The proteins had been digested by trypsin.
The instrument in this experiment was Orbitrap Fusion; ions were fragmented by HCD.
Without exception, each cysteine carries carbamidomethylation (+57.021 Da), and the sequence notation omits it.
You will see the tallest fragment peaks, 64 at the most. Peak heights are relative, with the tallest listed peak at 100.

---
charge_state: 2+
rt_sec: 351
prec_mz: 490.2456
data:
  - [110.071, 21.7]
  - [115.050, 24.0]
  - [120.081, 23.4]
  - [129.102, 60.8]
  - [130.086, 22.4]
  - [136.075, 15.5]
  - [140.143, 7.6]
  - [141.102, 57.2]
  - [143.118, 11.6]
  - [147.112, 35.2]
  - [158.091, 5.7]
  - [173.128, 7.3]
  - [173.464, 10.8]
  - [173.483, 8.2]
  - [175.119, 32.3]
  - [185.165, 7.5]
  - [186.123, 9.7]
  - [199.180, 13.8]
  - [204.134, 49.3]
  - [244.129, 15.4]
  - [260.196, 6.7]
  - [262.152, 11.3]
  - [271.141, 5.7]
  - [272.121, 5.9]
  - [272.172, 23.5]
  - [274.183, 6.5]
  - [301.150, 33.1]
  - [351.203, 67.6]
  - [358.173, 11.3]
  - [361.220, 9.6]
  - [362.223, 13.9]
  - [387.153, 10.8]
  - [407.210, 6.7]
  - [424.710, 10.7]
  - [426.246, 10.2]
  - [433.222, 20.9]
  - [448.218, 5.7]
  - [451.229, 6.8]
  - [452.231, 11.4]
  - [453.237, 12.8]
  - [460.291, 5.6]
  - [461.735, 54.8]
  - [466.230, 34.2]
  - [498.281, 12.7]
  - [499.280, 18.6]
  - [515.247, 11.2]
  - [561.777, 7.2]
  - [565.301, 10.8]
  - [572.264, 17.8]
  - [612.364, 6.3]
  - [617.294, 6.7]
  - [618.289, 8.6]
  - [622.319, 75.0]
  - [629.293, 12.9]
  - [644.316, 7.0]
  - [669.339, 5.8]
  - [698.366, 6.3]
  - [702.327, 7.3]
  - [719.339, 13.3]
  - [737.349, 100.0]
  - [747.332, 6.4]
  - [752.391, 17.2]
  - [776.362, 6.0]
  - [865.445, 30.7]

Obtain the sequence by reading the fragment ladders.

Precursor m/z = 490.2456, charge = 2+, neutral mass = 978.477 Da.

From the C-terminus, the y series, with water plus one proton (19.018) as its origin:
y1 147.112: +128.094 = K
y2 204.134: +57.022 = G
y3 351.203: +147.069 = F
y4 466.230: +115.027 = D
y5 565.301: +99.071 = V
y6 622.319: +57.018 = G
y7 737.349: +115.030 = D
From the last y ion to the whole peptide (MH+): 242.13 = a gap that may be E + L/I, or K + N (this step gives no order)

b ions in order from the N-terminus, measured from a proton (1.007):
b? 358.173: +357.166 = residues not identified by this step
b? 629.293: +271.120 = a gap that may be D + R (this step gives no order)
b? 776.362: +147.069 = F
What remains between the final b ion and the whole peptide (MH+, less water)? 185.11 = a gap that may be G + K (this step gives no order)

These steps get as far as <242.13>DGVDFGK, leaving the gaps open.

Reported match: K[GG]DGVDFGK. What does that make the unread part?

K[GG] accounts for the 242.13 gap (calc. 242.138).
Whole peptide: calculated 978.477 Da, measured 978.477.

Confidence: 0.99
Peaks accounted for: y1 +K = 147.112, y2 +G = 204.134, y3 +F = 351.203, y4 +D = 466.230, y5 +V = 565.301, y6 +G = 622.319, y7 +D = 737.349, b2 +K[GG]D = 358.173, b5 +GVD = 629.293, b6 +F = 776.362, y1-H2O = 129.102, y1-NH3 = 130.086, y2-H2O = 186.123, y4-H2O = 448.218, y7-H2O = 719.339, int(DGVD) = 387.153, Imm-F = 120.081